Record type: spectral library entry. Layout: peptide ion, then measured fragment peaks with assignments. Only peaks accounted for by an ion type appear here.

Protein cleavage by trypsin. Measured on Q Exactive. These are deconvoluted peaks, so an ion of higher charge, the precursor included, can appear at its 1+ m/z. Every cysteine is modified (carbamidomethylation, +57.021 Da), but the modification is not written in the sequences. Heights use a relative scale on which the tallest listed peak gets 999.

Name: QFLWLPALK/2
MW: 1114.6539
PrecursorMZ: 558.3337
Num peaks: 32
101.0709 62 a1
120.0804 233 imm(F)
129.1019 204 y1-H2O
130.0858 149 y1-NH3
141.1015 102 PA-CO internal
147.1120 277 y1
159.0909 515 imm(W)
169.0964 267 PA internal
183.1487 26 LP-CO internal
211.1434 21 LP internal
242.1856 48 y2-H2O
248.1384 243 a2
258.1226 209 b2-H2O
260.1956 281 y2
272.1754 99 LW-CO internal
276.1325 114 b2
282.1801 300 LPA internal
300.1664 135 LW internal
331.2315 75 y3
355.7145 41 y6-NH3^2
371.2068 106 b3-H2O
372.1918 47 b3-NH3
389.2166 73 b3
395.2647 48 LPAL internal
410.2752 18 y4-H2O
428.2846 999 y4
468.2570 25 WLPA internal
541.3686 262 y5
670.3651 159 b5-H2O
727.4440 206 y6
838.4536 84 b7-H2O
840.5266 147 y7
Confidence: confident